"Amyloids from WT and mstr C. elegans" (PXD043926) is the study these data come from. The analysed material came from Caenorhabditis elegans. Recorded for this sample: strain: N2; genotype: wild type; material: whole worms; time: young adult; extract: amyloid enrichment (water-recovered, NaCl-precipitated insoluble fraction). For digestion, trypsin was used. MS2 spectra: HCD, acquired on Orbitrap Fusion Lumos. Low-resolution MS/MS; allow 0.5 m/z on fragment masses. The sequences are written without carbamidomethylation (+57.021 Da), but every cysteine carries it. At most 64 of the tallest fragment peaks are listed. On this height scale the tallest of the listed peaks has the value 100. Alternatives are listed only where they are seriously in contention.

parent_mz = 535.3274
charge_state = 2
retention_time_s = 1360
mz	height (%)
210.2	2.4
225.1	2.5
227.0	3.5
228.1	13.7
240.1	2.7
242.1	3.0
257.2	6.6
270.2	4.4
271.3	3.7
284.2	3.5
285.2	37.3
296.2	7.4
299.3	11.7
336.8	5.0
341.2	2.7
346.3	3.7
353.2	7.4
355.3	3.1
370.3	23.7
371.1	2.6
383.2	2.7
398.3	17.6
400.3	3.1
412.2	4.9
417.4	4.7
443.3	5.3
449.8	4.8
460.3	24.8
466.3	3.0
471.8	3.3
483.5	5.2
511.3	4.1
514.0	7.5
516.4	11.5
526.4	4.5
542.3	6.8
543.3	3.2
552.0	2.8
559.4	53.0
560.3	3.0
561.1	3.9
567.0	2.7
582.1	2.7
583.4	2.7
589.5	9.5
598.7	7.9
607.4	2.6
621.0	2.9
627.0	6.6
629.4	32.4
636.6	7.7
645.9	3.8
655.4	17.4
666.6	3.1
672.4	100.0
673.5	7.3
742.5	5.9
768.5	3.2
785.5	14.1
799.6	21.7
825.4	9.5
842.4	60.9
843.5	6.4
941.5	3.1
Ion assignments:
y5 672.4
y7 842.4
y4 559.4
b4 285.2
y3 460.3
a5 370.3
b5 398.3
y5-NH3 655.4
y6 785.5
b3 228.1
y5 isotope 673.5
y4-NH3 542.3
a4 257.2
y7 isotope 843.5
y3-NH3 443.3
b6 511.3
y2 346.3
y6-NH3 768.5
y4-NH3 isotope 543.3
y8 941.5
y4 isotope 560.3
Peptide call: GAVGIIVNK[Carbamyl]R (0.85)
Modified residues: carbamylation on K9
Formula: C46H84N16O13
Precursor error: -0.1 ppm
Matched intensity: 63%
Backbone bonds with an ion: 7 of 9
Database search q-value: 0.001
Source protein: Large ribosomal subunit protein eL21 (rpl-21, P34334)
Protein positions: 70-79
Neutral mass: 1068.640 Da
Order taken from the database: G1-A2, K9-R10